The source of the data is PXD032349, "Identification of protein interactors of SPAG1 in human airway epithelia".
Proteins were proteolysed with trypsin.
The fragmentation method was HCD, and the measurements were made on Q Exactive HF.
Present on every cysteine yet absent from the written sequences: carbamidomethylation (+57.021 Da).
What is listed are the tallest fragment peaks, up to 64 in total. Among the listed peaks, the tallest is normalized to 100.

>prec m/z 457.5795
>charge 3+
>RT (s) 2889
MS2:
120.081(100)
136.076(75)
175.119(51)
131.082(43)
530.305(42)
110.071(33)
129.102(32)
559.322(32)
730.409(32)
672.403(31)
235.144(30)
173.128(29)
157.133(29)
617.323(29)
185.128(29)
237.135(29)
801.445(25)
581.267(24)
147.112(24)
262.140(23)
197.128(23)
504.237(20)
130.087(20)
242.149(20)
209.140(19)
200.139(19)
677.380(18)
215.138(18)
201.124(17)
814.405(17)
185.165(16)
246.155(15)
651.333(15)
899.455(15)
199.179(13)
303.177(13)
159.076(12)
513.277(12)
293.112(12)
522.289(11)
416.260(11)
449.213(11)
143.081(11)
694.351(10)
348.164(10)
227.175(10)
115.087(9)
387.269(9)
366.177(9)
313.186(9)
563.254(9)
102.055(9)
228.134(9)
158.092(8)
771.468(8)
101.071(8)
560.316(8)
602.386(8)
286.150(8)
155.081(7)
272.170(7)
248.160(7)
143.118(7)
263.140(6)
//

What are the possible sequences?
HVETNLFNIQR
Assignment confidence: firm
Runners-up: none in contention

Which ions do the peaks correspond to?
101.071 (imm(Q)), 102.055 (imm(E)), 110.071 (imm(H)), 120.081 (imm(F)), 158.092 (y1-NH3), 175.119 (y1), 209.140 (a2), 237.135 (b2), 286.150 (y2-NH3), 303.177 (y2), 348.164 (b3-H2O), 366.177 (b3), 416.260 (y3), 449.213 (b4-H2O), 513.277 (y4-NH3), 530.305 (y4), 563.254 (b5-H2O), 581.267 (b5), 617.323 (y10++), 677.380 (y5), 694.351 (b6)

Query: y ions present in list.
y1, y2, y3, y4, y5 and y10.

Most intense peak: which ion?
Peak at m/z 120.081, assigned imm(F): the immonium ion of phenylalanine.

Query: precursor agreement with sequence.
From the calculated m/z, 457.5774, an error of +4.7 ppm follows.

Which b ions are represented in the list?
b2, b3, b5 and b6.